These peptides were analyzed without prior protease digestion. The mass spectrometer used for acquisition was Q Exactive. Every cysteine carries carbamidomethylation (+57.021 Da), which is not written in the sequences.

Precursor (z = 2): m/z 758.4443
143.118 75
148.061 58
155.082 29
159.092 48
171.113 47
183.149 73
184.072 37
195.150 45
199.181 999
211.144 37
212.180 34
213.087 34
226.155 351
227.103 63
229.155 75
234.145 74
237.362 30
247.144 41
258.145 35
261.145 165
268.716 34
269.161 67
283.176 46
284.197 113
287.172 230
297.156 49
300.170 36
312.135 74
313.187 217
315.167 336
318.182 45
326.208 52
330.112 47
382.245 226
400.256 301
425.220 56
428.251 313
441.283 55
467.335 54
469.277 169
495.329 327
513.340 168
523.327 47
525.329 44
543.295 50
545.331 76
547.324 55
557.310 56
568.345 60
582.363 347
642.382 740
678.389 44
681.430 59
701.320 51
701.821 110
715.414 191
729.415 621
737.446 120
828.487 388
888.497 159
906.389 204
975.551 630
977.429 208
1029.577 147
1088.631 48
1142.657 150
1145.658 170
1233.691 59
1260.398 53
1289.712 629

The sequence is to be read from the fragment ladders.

Taking the precursor at m/z 758.4443 with its charge of 2+, we get a neutral mass of 1514.874 Da.

y ladder as read from the C-terminus, with water plus a proton (19.018) as the base:
y1 148.061: +129.043 = E
y2 261.145: +113.084 = L/I
y? 545.331: +284.186 = a gap that could be K + R
y? 642.382: +97.051 = P
y? 729.415: +87.033 = S
y? 828.487: +99.072 = V
y? 975.551: +147.064 = F
y? 1088.631: +113.080 = L/I
y? 1145.658: +57.027 = G
y? 1289.712: +144.054 = a gap that could be G + S
Subtracting the last y ion from MH+: 226.17 = maybe L/I + L/I

b-ion ladder, read starting at the N-terminus, from a single proton (1.007):
b? 284.197: +283.190 = a gap of unknown composition
b? 428.251: +144.054 = a gap that could be G + S

b 284.197 plus y 1289.712 differs from the neutral mass plus two protons by 57.02 = G
b 284.197 plus y 1145.658 differs from the neutral mass plus two protons by 87.03 = S

Combined: <226.17>GSGLFVSP<284.186>LE. These steps give only the mass of each gap. Leu and Ile weigh the same, so both are written L.

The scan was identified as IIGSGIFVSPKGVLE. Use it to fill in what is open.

Gap 226.17 -> II (226.168)
Gap 284.186 -> KGV (284.185)
Total: 1514.871 Da calculated, 1514.874 Da from the precursor.

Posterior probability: 99%
Assignments:
| m/z | ion |
|---|---|
| 148.061 | y1 |
| 261.145 | y2 |
| 545.331 | y5 |
| 642.382 | y6 |
| 729.415 | y7 |
| 828.487 | y8 |
| 975.551 | y9 |
| 1088.631 | y10 |
| 1145.658 | y11 |
| 1289.712 | y13 |
| 284.197 | b3 |
| 428.251 | b5 |
| 523.327 | b6-H2O |
| 199.181 | a2 |
| 400.256 | a5 |
| 143.118 | int(IG-CO) |
| 171.113 | int(IG) |
| 226.155 | int(PK) |
| 247.144 | int(FV) |
| 258.145 | int(IGS) |
| 283.176 | int(PKG) |
| 313.187 | int(SPK) |
| 315.167 | int(IGSG) |
| 318.182 | int(GIF) |
| 382.245 | int(PKGV) |
| 495.329 | int(PKGVL) |